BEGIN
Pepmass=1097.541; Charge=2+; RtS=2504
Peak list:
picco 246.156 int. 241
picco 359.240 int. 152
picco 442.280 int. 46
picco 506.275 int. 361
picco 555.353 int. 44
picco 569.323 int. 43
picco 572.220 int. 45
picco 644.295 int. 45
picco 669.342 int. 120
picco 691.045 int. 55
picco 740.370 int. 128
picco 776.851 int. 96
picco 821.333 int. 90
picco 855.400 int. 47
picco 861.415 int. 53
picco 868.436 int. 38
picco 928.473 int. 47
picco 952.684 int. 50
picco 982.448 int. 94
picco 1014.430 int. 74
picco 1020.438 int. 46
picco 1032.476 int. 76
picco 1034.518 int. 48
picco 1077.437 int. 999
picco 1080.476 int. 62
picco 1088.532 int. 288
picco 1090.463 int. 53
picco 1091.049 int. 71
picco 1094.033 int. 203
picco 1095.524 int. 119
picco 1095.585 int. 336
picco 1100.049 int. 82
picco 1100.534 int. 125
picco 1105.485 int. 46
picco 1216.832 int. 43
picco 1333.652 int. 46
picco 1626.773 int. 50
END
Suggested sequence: FAVIHGDQPRPDVSFYSMK
ID confidence: low, 60%
Runners-up: nothing close
Observed mass: 2193.067 Da
Peak labels: b7 = 740.370 | y13-NH3 2+ = 776.851 | y7 = 861.415 | b8 = 868.436 | precursor-H2O 2+ = 1088.532 | b12 = 1333.652 | y14 = 1626.773

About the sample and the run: organism=Arabidopsis thaliana. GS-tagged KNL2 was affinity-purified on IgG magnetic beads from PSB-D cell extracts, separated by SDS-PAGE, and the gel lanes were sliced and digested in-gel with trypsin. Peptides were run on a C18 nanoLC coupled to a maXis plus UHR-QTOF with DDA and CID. Experimental condition: extract: IgG bead affinity purification, in-gel tryptic digest. For digestion, trypsin was used. MS used: maXis.